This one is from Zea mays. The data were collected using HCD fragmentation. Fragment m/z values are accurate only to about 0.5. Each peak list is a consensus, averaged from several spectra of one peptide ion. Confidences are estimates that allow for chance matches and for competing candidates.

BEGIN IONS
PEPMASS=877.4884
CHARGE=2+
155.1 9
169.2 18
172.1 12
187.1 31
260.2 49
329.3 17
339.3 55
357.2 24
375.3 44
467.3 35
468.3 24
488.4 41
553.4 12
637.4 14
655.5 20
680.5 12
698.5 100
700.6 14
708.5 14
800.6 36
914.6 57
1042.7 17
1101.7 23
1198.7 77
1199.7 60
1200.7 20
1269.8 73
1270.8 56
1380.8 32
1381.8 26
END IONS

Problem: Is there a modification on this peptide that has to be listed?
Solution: No, none to report.

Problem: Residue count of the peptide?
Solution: Residues: 17.

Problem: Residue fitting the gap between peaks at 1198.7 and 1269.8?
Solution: The gap equals 71.1 and corresponds to alanine (A), which has a residue mass of 71.0.

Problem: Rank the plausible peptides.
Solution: GISVQAVNADTPILDIK (very strong)

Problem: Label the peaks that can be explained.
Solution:
- 260.2: y2
- 329.3: a4
- 339.3: b4-H2O
- 357.2: b4
- 375.3: y3
- 467.3: b5-H2O
- 488.4: y4
- 637.4: b7-H2O
- 655.5: b7
- 680.5: y6-H2O
- 698.5: y6
- 914.6: y8
- 1198.7: y11
- 1199.7: y11 iso1
- 1269.8: y12
- 1270.8: y12 iso1
- 1380.8: y13-NH3
- 1381.8: y13-NH3 iso1

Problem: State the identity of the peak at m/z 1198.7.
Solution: The ion y11 gives the peak at m/z 1198.7; it corresponds to the last 11 residues (VNADTPILDIK), charge 1+.

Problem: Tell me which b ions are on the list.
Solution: b4 and b7.

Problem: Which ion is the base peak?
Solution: The peak at m/z 698.5 is the ion y6, which here means the last 6 residues (PILDIK), charge 1+.

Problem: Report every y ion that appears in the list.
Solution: y2, y3, y4, y6, y8, y11 and y12.